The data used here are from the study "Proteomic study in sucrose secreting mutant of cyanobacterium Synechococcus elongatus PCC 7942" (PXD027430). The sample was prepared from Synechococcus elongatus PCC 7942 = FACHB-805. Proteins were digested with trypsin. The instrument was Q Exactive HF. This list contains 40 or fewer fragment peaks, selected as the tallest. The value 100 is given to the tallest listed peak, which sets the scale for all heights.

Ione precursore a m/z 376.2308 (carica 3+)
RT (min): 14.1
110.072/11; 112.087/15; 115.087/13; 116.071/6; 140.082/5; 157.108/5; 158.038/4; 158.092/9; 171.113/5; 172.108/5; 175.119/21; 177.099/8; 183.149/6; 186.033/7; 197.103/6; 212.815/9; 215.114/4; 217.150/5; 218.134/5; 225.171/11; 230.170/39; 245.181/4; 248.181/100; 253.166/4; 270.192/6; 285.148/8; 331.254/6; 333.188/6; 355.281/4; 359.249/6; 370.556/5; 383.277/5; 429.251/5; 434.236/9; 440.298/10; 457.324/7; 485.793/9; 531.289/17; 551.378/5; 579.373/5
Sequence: RLLGRPTTGR
Confidence: 99%
Close rivals: none
Chemical formula: C47H87N19O13
Monoisotopic mass: 1125.6731 Da
Intensity explained: 33%
Bonds covered: 8 of 9
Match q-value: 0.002
Taxon: Synechococcus sp.
Order not shown by the fragments: T8-G9
Explained peaks: 112.087 R-NH3 immonium | 157.108 y1-H2O+ | 158.092 y1-NH3+ | 175.119 y1+ | 215.114 y2-NH3+ | 253.166 b2-NH3+ | 270.192 b2+ | 333.188 y3+ | 355.281 a3+ | 370.556 prec-NH3+++ | 383.277 b3+ | 429.251 y8++ | 434.236 y4+ | 440.298 b4+ | 485.793 y9++ | 531.289 y5+ | 579.373 b5-NH3+